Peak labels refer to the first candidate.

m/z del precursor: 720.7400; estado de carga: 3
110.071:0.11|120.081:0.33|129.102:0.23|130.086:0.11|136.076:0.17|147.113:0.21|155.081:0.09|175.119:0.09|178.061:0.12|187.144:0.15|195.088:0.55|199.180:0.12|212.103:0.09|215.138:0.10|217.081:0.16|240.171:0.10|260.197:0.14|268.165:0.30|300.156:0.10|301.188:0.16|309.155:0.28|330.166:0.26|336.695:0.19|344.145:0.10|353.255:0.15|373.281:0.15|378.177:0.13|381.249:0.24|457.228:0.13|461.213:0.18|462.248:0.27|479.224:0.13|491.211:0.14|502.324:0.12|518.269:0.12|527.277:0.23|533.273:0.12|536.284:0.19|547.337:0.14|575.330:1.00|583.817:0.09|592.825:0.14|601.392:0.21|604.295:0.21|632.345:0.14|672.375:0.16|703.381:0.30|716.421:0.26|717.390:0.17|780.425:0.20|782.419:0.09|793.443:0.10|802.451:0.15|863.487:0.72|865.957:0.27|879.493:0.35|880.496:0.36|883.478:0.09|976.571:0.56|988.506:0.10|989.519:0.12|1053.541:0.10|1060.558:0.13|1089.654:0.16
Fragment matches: 147.113: y1, 260.197: y2, 373.281: y3, 187.144: y3++, 502.324: y4, 601.392: y5, 716.421: y6, 863.487: y7, 976.571: y8, 1089.654: y9, 793.443: y14++, 195.088: b2, 462.248: b5, 575.330: b6, 336.695: b7++, 883.478: b9, 536.284: b11++, 592.825: b12++, 129.102: y1-H2O, 130.086: y1-NH3, 1053.541: b11-H2O, 527.277: b11-H2O++, 583.817: b12-H2O++, 547.337: a6, 155.081: internal-PG, 212.103: internal-PN, 215.138: internal-TL, 268.165: internal-PGI, 309.155: internal-PPN, 344.145: internal-DVE, 381.249: internal-PGII, 457.228: internal-DVEL, 491.211: internal-FDVE, 110.071: imm H, 120.081: imm F
Possible identities: {"GHPGIIPPNSTLIFDVELLK": "99%"}
Modifications: none; Molecular formula: C101H162N24O28; Monoisotopic mass: 2159.1990 Da; Mass error: -0.4 ppm; Matched intensity: 62%; Protein: peptidylprolyl isomerase (GEV33_013567, A0A8J6H6X2); Position in protein: 87-106; Organism: Tenebrio molitor; Observed mass: 2159.198 Da; Residues whose order the peaks leave open: G1-H2, P3-I5, P8-N9, S10-T11

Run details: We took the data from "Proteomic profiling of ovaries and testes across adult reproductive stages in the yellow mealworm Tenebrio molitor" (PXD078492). Sample species: Tenebrio molitor. The sample: material: ovary; time: 1 days post-eclosion. Proteins were digested with trypsin. Fragmentation by HCD; spectra measured on Q Exactive HF.